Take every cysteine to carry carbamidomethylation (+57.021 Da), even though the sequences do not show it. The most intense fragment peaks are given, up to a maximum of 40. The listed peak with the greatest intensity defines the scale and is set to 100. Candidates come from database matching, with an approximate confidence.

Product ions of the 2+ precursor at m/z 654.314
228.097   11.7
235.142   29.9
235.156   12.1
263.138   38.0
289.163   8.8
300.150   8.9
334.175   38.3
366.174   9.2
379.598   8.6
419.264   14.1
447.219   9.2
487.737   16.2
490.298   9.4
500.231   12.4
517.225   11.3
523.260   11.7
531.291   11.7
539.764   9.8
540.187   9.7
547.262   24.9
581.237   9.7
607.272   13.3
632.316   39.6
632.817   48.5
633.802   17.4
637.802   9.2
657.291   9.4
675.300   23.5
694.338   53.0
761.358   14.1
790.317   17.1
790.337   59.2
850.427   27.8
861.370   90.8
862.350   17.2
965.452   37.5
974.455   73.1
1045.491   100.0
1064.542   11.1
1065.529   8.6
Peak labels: {"235.142": "a2", "263.138": "b2", "790.317": "y7", "1045.491": "y9"}
ID: YVRVCPDADGR
ID confidence: 0.60
Lower-ranked matches: none

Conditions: Sample organism: Caulobacter vibrioides NA1000. Sample conditions: strain: NA1000; material: whole cells. The digestion used trypsin. The spectra were recorded on timsTOF Pro.